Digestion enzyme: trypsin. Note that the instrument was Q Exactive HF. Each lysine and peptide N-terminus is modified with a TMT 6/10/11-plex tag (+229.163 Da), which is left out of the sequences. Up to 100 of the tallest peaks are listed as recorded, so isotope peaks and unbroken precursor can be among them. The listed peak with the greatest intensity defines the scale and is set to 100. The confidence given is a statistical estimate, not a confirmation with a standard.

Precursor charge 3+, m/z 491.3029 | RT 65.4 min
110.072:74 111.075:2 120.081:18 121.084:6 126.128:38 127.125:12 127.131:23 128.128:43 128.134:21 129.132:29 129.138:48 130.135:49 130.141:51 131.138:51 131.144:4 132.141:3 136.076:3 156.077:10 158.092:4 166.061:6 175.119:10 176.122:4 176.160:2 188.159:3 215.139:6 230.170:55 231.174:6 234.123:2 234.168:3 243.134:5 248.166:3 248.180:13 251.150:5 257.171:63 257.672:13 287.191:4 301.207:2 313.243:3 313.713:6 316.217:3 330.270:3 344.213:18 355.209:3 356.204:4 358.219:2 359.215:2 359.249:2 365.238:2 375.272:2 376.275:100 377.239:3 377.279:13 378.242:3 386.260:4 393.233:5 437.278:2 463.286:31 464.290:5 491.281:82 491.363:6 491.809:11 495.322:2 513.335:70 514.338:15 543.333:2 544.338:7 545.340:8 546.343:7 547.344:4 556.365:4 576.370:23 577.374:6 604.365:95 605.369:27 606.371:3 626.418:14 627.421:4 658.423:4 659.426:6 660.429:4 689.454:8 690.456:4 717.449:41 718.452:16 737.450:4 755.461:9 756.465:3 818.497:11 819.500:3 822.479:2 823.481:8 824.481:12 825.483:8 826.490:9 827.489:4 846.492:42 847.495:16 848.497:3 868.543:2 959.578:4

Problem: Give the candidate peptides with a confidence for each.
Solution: GGFLLEIHK
Reliability: almost certain, 99%

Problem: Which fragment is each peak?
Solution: [(376.28, "y1"), (513.34, "y2"), (257.17, "y2++"), (626.42, "y3"), (313.71, "y3++"), (755.46, "y4"), (868.54, "y5"), (287.19, "b1"), (344.21, "b2"), (604.37, "b4"), (717.45, "b5"), (846.49, "b6"), (959.58, "b7"), (359.25, "y1-NH3"), (495.32, "y2-H2O"), (737.45, "y4-H2O"), (316.22, "a2"), (463.29, "a3"), (576.37, "a4"), (689.45, "a5"), (818.50, "a6"), (215.14, "int LE-CO"), (243.13, "int LE"), (251.15, "int IH"), (110.07, "imm H"), (120.08, "imm F"), (230.17, "cleaved tag"), (126.13, "reporter ion"), (127.13, "reporter ion"), (127.13, "reporter ion"), (128.13, "reporter ion"), (128.13, "reporter ion"), (129.13, "reporter ion"), (129.14, "reporter ion"), (130.14, "reporter ion"), (130.14, "reporter ion"), (131.14, "reporter ion"), (131.14, "reporter ion"), (111.08, "imm H isotope"), (132.14, "reporter ion isotope"), (231.17, "cleaved tag isotope"), (257.67, "y2++ isotope"), (377.28, "y1 isotope"), (464.29, "a3 isotope"), (514.34, "y2 isotope"), (577.37, "a4 isotope"), (605.37, "b4 isotope"), (606.37, "b4 2nd isotope"), (627.42, "y3 isotope"), (690.46, "a5 isotope"), (718.45, "b5 isotope"), (756.47, "y4 isotope"), (819.50, "a6 isotope"), (847.50, "b6 isotope"), (848.50, "b6 2nd isotope")]

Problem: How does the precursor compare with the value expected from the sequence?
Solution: Expected m/z 491.3061; deviation -6.5 ppm.